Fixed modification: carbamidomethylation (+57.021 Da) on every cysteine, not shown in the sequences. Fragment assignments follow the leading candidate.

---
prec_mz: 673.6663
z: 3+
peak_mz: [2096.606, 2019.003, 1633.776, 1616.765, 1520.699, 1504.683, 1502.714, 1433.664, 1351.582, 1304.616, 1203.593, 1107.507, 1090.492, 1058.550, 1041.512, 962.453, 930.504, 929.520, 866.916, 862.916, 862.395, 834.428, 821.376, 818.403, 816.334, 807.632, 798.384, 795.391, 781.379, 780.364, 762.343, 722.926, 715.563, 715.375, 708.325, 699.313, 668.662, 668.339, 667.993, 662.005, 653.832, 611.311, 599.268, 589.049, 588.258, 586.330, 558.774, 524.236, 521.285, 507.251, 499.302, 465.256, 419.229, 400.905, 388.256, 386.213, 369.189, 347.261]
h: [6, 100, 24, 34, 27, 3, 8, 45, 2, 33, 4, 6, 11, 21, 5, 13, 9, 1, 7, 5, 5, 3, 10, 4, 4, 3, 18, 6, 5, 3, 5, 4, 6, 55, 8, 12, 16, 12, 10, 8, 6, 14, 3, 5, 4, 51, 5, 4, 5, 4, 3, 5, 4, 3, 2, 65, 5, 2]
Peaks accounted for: 386.213 is y3 +PNR, 499.302 is y4 +I, 586.330 is y5 +S, 715.375 is y6 +E, 929.520 is y7 +K(hib), 465.256 is y7^2, 1058.550 is y8 +E, 611.311 is y9^2 +Y, 699.313 is b6, 798.384 is b7 +V, 1090.492 is b9 +YE, 1304.616 is b10 +K(hib), 1433.664 is b11 +E, 1520.699 is b12 +S, 1633.776 is b13 +I, 369.189 is y3-NH3, 1041.512 is y8-NH3, 1203.593 is y9-H2O, 780.364 is b7-H2O, 708.325 is b11-H2O^2, 1616.765 is b13-NH3, 667.993 is prec-NH3^3, 2019.003 is prec
Ranked matches:
* TVEHMTVYEK(hib)ESIPNR: 90%
Theoretical neutral mass: 2017.9779 Da
Precursor mass error: -0.4 ppm
Explained intensity: 74%
Backbone bonds with an ion: 8 of 15
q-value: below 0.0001
From protein: Glycerophosphocholine cholinephosphodiesterase ENPP6 (Enpp6, Q8BGN3)
Species: Mus musculus
Neutral mass: 2017.977 Da

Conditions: The biological source of the sample is Mus musculus. Sample conditions: material: kidney. Protease: trypsin. What were the spectra measured on? timsTOF Pro. Processing: isotope clusters collapsed and converted to charge 1; other peaks left as measured.